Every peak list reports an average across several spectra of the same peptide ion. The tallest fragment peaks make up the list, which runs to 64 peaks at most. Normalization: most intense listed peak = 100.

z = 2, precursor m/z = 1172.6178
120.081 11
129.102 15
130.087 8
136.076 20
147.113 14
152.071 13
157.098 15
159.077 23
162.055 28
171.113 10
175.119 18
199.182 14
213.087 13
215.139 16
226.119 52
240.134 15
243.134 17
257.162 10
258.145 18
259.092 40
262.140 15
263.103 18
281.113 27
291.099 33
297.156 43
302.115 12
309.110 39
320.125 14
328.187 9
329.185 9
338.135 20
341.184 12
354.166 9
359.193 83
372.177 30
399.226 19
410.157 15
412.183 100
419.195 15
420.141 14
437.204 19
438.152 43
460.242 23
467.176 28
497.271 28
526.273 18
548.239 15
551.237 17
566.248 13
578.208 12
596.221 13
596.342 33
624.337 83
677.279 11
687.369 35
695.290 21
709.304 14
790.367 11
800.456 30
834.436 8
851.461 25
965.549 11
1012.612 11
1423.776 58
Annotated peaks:
* 147.113 = y1
* 262.140 = y2
* 359.193 = y3
* 460.242 = y4
* 687.369 = y6
* 800.456 = y7
* 1012.612 = y9
* 1423.776 = y13
* 157.098 = b2
* 437.204 = b4
* 566.248 = b5
* 695.290 = b6
* 130.087 = y1-NH3
* 341.184 = y3-H2O
* 419.195 = b4-H2O
* 548.239 = b5-H2O
* 677.279 = b6-H2O
* 790.367 = b7-H2O
* 129.102 = a2
* 297.156 = int PQA
* 320.125 = int GT(+15.99)Y-H2O
* 328.187 = int DLV
* 329.185 = int NLT
* 338.135 = int GT(+15.99)Y
* 354.166 = int EEL-H2O
* 372.177 = int EEL
* 399.226 = int ADLV
* 410.157 = int T(+15.99)YE
* 412.183 = int PQAD
* 467.176 = int GT(+15.99)YE
* 624.337 = int PQADLV
* 136.076 = immonium Y
Sequence: VGT(+15.99)YEELIPQADLVINLTPDK
Probability: 99%
Not ruled out: nothing close
Molecular formula: C105H170N24O36; Monoisotopic mass: 2343.2210 Da; Explained intensity: 55%; Cleavages seen: 12 of 20; Protein match: Ketol-acid reductoisomerase (NADP(+)) (ilvC, P05793); Taxon: Escherichia coli; Stretches of unproven order: V1-G2, T3-Y4, P9-D12, L13-V14, N16-L17

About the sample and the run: Origin (species): Escherichia coli. The technique used to fragment the peptides was HCD.